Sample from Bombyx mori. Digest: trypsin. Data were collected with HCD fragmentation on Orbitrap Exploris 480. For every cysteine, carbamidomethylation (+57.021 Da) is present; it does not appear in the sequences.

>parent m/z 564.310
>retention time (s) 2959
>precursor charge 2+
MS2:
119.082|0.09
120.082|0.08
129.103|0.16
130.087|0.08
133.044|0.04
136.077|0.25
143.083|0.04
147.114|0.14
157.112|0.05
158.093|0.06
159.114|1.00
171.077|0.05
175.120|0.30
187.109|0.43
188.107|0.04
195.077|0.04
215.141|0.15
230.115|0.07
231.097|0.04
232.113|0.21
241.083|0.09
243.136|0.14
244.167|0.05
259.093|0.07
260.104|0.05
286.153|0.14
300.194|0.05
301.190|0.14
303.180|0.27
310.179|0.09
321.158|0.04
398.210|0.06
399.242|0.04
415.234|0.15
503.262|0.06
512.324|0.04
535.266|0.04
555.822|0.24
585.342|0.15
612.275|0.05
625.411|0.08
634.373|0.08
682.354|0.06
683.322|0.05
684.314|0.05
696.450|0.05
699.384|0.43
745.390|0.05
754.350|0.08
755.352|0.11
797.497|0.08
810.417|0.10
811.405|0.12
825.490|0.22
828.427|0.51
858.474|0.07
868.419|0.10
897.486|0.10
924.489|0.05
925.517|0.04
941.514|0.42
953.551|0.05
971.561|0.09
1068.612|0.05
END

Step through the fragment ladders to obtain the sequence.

Precursor neutral mass is 1126.605 Da (m/z 564.310, charge state 2+).

The y-ion series, read from the C-terminus, with a start of 19.018 (water plus a proton):
y1 147.114: +128.096 = K
y2 244.167: +97.053 = P
y3 301.190: +57.023 = G
y4 415.234: +114.044 = N
y6 585.342: +170.108 = a mass that would fit A + V, or G + L/I
y7 699.384: +114.042 = N
y8 828.427: +129.043 = E
y9 941.514: +113.087 = L/I
End of the y ladder to MH+: 186.10 = a mass that would fit W, or S + V

The b ladder begins at 1.007 (a proton) and is read from the N-terminus:
b2 187.109: +186.102 = a mass that would fit S + V
b3 300.194: +113.085 = L/I

Together the steps give <gap 186.102>LEN<gap 170.108>NGPK, with each open stretch written as its mass. I and L are not distinguished.

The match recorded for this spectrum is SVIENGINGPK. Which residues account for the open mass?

- SV: calculated 186.100, observed 186.102
- GI: calculated 170.106, observed 170.108
The peptide's calculated mass is 1126.598 Da.

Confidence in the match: 0.99
Peak labels: {"y1-H2O": 129.10, "y1-NH3": 130.09, "y1": 147.11, "a2": 159.11, "b2": 187.11, "internal IE-CO": 215.14, "internal IE": 243.14, "y2": 244.17, "b3": 300.19, "y3": 301.19, "y4-NH3": 398.21, "y4": 415.23, "y6": 585.34, "y7-NH3": 682.35, "y7": 699.38, "y8-H2O": 810.42, "y8-NH3": 811.41, "y8": 828.43, "y9-NH3": 924.49, "y9": 941.51}
Probably co-isolated: RLLIEAEQR, 2+, precursor 564.33. Ions: y1 175.12, y2 303.18, y4 503.26, b5 625.41, b6 696.45, y6 745.39, b7 825.49, y7 858.47, b8 953.55, y8 971.56